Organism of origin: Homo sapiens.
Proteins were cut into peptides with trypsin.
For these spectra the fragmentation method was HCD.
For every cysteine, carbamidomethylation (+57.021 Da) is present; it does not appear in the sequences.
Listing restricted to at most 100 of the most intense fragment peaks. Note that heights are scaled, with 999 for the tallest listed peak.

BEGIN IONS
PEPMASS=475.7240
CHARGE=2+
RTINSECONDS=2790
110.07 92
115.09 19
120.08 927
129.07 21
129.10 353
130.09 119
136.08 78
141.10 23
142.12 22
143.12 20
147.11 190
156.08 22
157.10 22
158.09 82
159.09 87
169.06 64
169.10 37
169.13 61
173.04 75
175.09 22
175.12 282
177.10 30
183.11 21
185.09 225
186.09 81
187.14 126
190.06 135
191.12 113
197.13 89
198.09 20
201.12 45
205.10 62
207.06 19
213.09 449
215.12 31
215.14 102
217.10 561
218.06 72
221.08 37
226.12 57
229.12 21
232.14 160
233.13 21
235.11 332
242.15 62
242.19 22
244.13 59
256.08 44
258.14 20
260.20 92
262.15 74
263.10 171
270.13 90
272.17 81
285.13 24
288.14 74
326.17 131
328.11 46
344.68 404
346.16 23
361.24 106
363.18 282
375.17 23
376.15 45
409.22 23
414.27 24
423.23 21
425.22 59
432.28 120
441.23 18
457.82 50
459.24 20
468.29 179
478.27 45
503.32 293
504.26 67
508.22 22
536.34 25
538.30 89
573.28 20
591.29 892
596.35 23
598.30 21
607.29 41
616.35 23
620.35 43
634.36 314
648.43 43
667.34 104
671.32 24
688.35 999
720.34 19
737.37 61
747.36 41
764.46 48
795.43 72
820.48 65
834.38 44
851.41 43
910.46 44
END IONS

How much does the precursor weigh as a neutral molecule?
The calculation (m/z − 1.00728) × 2 returns 949.433 Da.

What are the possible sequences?
FDPDLMGR 98%

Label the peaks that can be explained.
175.12 → y1
232.14 → y2
363.18 → y3
591.29 → y5
688.35 → y6
344.68 → y6++
263.10 → b2
158.09 → y1-NH3
215.12 → y2-NH3
346.16 → y3-NH3
459.24 → y4-NH3
573.28 → y5-H2O
671.32 → y6-NH3
235.11 → a2
185.09 → internal DP-CO
201.12 → internal DL-CO
213.09 → internal DP
229.12 → internal DL
326.17 → internal PDL
328.11 → internal DPD
120.08 → imm. F

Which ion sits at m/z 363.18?
The ion observed at m/z 363.18 is y3. It represents the last 3 residues (MGR), charge 1+.